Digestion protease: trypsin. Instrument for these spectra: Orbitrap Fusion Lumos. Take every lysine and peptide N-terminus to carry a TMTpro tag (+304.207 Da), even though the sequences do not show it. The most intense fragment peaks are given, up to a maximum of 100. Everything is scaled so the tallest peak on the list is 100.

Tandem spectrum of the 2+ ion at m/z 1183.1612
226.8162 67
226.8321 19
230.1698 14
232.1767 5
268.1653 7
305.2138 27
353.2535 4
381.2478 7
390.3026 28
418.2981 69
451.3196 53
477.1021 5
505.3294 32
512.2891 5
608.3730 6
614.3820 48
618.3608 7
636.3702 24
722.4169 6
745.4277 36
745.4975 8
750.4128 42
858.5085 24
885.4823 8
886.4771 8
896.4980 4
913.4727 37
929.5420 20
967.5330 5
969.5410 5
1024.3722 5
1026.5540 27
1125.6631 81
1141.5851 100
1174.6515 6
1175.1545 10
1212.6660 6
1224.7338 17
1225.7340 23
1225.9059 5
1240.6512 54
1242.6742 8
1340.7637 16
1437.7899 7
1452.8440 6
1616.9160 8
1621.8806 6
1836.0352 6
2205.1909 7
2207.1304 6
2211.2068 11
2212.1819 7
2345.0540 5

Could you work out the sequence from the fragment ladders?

In neutral form, the 2+ precursor at m/z 1183.1612 has a mass of 2364.308 Da.

y series, C-terminal end first, starting from the mass of water plus a proton (19.018):
y1 451.3196: +432.3018 = K(+304.21)
y2 614.3820: +163.0624 = Y
y3 745.4277: +131.0457 = M
y4 858.5085: +113.0808 = L/I
y5 929.5420: +71.0335 = A
y7 1125.6631: +196.1211 = a gap (could be P + V, in either order)
y8 1224.7338: +99.0707 = V
y10 1452.8440: +228.1102 = a gap (could be D + L/I, or E + V, or M + P, in either order)
Subtract the last y ion from the whole peptide (MH+): 912.47 = a gap of unknown composition

Start at 1.007 (a proton) and follow the b series from the N-terminus:
b1 418.2981: +417.2908 = L/I with the terminal +304.21
b2 505.3294: +87.0313 = S
b3 636.3702: +131.0408 = M
b4 750.4128: +114.0426 = N
b5 913.4727: +163.0599 = Y
b6 1026.5540: +113.0813 = L/I
b7 1141.5851: +115.0311 = D
b8 1240.6512: +99.0661 = V

Putting the steps together: LSMNYLDV<196.1211>ALMYK. This is not a full sequence. Mass does not tell L from I, so L stands for either.

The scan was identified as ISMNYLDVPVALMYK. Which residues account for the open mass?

PV accounts for the 196.1211 gap (calc. 196.121).
Peptide mass: 2364.308 Da (calculated).

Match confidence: very high
Marked peaks:
ion	m/z
y1+	451.3196
y2+	614.3820
y3+	745.4277
y4+	858.5085
y5+	929.5420
y7+	1125.6631
y8+	1224.7338
y10+	1452.8440
b1+	418.2981
b2+	505.3294
b3+	636.3702
b4+	750.4128
b5+	913.4727
b6+	1026.5540
b7+	1141.5851
b8+	1240.6512
b3-H2O+	618.3608
a1+	390.3026
a3+	608.3730
a4+	722.4169
a5+	885.4823
a8+	1212.6660
precursor-NH3++	1174.6515
internal PVA	268.1653
internal PVAL	381.2478
internal PVALM	512.2891
whole tag	305.2138
precursor-NH3++ isotope	1175.1545
y8+ isotope	1225.7340